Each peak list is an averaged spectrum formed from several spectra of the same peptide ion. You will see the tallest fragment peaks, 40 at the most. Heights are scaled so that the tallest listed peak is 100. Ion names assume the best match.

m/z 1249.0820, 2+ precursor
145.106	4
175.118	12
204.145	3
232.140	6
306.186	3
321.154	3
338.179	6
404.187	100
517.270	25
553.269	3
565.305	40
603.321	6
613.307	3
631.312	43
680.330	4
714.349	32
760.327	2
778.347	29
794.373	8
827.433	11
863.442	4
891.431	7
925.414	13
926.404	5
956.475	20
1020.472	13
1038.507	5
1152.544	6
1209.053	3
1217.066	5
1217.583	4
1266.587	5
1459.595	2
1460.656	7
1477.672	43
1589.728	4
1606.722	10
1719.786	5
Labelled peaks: 404.187 -> b3; 631.312 -> b5; 1477.672 -> y12; 565.305 -> y4; 714.349 -> b6-CH4SO; 778.347 -> b6; 517.270 -> b4; 956.475 -> b8-CH4SO; 925.414 -> y7; 1020.472 -> b8; 175.118 -> y1; 827.433 -> b7-CH4SO; 1606.722 -> y13; 794.373 -> y6; 891.431 -> b7; 1460.656 -> y12-NH3; 1152.544 -> y9; 603.321 -> a5; 338.179 -> y2; 232.140 -> b1; 926.404 -> y7 isotope; 1266.587 -> y10; 1719.786 -> y14; 1217.066 -> prec-CH4SO^2+; 680.330 -> y5; 1217.583 -> prec-CH4SO^2+ isotope; 145.106 -> cleaved tag; 863.442 -> a7; 613.307 -> b5-H2O; 204.145 -> a1; 553.269 -> int(PNNNI); 321.154 -> y2-NH3
Rank 1: (itraq4)-SGDINM(ox)IEPNNNIMNDNIYR - 0.99
Intensity explained: 96%; Order not shown by the fragments: G2-D3, P9-N10, N12-I13, N17-I18

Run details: The sample originates from Plasmodium falciparum. Acquired with HCD fragmentation.